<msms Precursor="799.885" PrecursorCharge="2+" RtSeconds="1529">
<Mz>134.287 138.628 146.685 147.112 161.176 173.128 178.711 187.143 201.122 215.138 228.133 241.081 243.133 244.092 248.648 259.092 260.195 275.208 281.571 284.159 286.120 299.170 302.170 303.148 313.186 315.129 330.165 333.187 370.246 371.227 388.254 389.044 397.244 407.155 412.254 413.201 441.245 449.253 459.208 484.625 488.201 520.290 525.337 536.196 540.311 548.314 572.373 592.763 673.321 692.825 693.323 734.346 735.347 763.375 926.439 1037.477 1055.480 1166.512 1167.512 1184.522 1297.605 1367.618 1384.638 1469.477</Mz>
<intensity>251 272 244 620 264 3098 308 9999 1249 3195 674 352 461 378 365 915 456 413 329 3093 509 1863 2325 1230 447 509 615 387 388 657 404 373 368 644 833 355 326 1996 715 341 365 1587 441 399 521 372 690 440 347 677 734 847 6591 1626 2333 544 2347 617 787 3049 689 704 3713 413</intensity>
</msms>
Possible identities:
  TISIEEYNEAC[+71.0371]KK (confidence 0.90)
PTMs: propionamide on C11; Elemental formula: C68H111N17O25S; Monoisotopic mass: 1597.7658 Da; Explained intensity: 72%; Source protein: Isoleucine--tRNA ligase (ileS, A5FM29); Position in protein: 112-124; Organism: Flavobacterium johnsoniae; Observed mass: 1597.755 Da
Peaks accounted for:
- y1+, 147.112
- internal-IS-CO, 173.128
- a2+, 187.143
- internal-IS, 201.122
- b2+, 215.138
- internal-EE-H2O, 241.081
- internal-IE, 243.133
- internal-NE, 244.092
- internal-EE, 259.092
- y2+, 275.208
- b3-H2O+, 284.159
- b3+, 302.170
- internal-C[+71.0371]K, 303.148
- internal-NEA, 315.129
- internal-SIE, 330.165
- b4-H2O+, 397.244
- internal-EYN, 407.155
- y3+, 449.253
- internal-SIEE, 459.208
- y4+, 520.290
- internal-EEYN, 536.196
- y9++, 592.763
- y11++, 692.825
- y11++ M+1, 693.323
- y6+, 763.375
- y7+, 926.439
- y8-H2O+, 1037.477
- y8+, 1055.480
- y9-H2O+, 1166.512
- y9-H2O+ M+1, 1167.512
- y9+, 1184.522
- y10+, 1297.605
- y11-NH3+, 1367.618
- y11+, 1384.638

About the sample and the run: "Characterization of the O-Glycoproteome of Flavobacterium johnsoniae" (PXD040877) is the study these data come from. The sample material stems from Flavobacterium johnsoniae UW101. Cells fractionated into membrane, soluble and culture fluid; SDS-PAGE, 12 gel bands excised, in-gel trypsin digestion; label-free LC-MS/MS on Orbitrap Fusion Lumos. The sample: strain: UW101; material: soluble fraction; extract: SDS-PAGE gel bands, trypsin digest. The peptides result from digestion with trypsin. Analysis was carried out on Orbitrap Fusion Lumos.